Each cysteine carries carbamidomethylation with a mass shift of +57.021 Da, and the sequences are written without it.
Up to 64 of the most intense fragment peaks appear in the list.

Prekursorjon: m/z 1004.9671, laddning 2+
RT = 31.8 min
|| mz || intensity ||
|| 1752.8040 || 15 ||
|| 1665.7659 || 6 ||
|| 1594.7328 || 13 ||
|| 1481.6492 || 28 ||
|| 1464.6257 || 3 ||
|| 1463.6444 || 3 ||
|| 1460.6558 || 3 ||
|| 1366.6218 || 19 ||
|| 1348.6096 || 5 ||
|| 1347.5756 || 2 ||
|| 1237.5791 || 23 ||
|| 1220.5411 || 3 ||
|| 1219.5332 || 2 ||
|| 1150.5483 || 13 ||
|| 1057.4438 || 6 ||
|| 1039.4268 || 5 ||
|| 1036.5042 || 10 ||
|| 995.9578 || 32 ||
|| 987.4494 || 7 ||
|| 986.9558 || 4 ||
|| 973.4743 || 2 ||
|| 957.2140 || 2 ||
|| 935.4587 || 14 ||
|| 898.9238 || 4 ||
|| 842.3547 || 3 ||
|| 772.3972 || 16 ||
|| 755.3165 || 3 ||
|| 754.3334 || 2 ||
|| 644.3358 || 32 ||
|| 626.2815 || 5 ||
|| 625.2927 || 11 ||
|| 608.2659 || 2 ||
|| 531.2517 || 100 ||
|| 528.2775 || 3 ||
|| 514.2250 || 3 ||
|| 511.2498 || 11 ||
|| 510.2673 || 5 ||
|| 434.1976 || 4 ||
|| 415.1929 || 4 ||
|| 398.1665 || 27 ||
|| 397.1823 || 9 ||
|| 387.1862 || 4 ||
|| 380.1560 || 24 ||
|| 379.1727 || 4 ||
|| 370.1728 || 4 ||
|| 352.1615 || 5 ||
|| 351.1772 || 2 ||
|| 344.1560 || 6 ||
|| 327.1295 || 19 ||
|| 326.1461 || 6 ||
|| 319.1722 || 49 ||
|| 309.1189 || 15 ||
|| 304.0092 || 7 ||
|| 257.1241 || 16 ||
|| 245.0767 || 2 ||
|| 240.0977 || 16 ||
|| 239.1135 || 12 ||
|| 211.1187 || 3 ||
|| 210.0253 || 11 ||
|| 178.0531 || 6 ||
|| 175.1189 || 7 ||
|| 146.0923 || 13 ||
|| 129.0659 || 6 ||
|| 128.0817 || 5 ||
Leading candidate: QQSALDESNTYQLPDGSR
Estimated confidence: 99%
Next best: none
Elemental formula: C82H129N25O34
Intensity explained: 81%
Backbone bonds with an ion: 15 of 17
Source protein: Actin-like protein 8 (ACTL8, Q9H568)
Position in protein: 228-245
Species: Homo sapiens
What each peak is: 531.2517 = y5, 319.1722 = y3, 644.3358 = y6, 995.9578 = precursor-H2O++, 1481.6492 = y13, 398.1665 = b4-NH3, 1237.5791 = y11, 327.1295 = b3-NH3, 1366.6218 = y12, 240.0977 = b2-NH3, 257.1241 = b2, 772.3972 = y7, 1752.8040 = y16, 935.4587 = y8, 1594.7328 = y14, 1150.5483 = y10, 239.1135 = b2-H2O, 511.2498 = b5-NH3, 625.2927 = b6-H2O, 1036.5042 = y9, 397.1823 = b4-H2O, 175.1189 = y1, 1665.7659 = y15, 326.1461 = b3-H2O, 344.1560 = b3, 1057.4438 = b10-NH3, 510.2673 = b5-H2O, 626.2815 = b6-NH3, 1348.6096 = y12-H2O, 415.1929 = b4, 434.1976 = y4, 387.1862 = internal SALD, 1463.6444 = y13-H2O, 1464.6257 = y13-NH3, 1460.6558 = b13-H2O, 755.3165 = b7-NH3, 528.2775 = b5, 514.2250 = y5-NH3, 842.3547 = b8-NH3, 754.3334 = b7-H2O, 1347.5756 = b12-H2O, 245.0767 = internal DE

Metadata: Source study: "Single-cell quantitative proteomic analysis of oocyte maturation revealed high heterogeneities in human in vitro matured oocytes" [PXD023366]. Source species: Homo sapiens. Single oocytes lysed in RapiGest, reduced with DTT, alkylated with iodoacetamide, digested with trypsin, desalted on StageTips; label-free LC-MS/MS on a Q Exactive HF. Sample details: material: oocyte (single cell); time: metaphase II; treatment: in vivo maturation. Protease for the digest: trypsin. The fragmentation method was HCD, and the measurements were made on Q Exactive HF.